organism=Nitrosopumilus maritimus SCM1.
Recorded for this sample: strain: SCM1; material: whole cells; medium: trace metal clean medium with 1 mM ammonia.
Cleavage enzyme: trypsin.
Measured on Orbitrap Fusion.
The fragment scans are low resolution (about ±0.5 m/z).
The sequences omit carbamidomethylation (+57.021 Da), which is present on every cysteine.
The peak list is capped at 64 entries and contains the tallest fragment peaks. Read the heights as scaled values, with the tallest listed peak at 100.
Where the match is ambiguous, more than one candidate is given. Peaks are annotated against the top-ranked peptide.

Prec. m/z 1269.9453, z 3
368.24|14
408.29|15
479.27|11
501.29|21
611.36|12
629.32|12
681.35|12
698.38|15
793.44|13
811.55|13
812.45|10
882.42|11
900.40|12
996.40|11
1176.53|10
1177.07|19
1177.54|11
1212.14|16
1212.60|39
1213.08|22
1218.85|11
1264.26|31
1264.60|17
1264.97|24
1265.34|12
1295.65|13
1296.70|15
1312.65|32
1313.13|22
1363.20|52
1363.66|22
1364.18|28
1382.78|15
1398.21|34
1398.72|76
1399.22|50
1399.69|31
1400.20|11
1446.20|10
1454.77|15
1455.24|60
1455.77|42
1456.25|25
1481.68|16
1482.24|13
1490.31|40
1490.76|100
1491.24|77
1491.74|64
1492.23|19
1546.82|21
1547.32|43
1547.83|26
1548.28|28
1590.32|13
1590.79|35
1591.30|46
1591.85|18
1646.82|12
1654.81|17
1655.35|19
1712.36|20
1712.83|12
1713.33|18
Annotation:
408.29 → y3 +NFK
479.27 → y4 +A
793.44 → y7 +ANE
1295.65 → y11
1382.78 → y12 +S
1176.53 → y20++
1212.14 → y21++ +A
1398.21 → y25++
1454.77 → y26++ +L
1490.31 → y27++ +A
1546.82 → y28++ +I
1590.32 → y29++ +S
501.29 → b6
629.32 → b7 +Q
900.40 → b10 +SIA
368.24 → b5-H2O
611.36 → b7-H2O
698.38 → b8-H2O
882.42 → b10-H2O
1296.70 → b26-H2O++
1264.26 → precursor-H2O+++
Interpretation: VGAGTDQSIALATSIASSRPDTYYSPNQYANEANFK
Estimated confidence: highly likely
Intensity explained: 22%
Backbone bonds with an ion: 13 of 35
Precursor neutral mass: 3806.814 Da
Order not fixed by the main ion series: V1-D6, A12-I15, S17-Y24, P26-Y29, A30-E32, N34-K36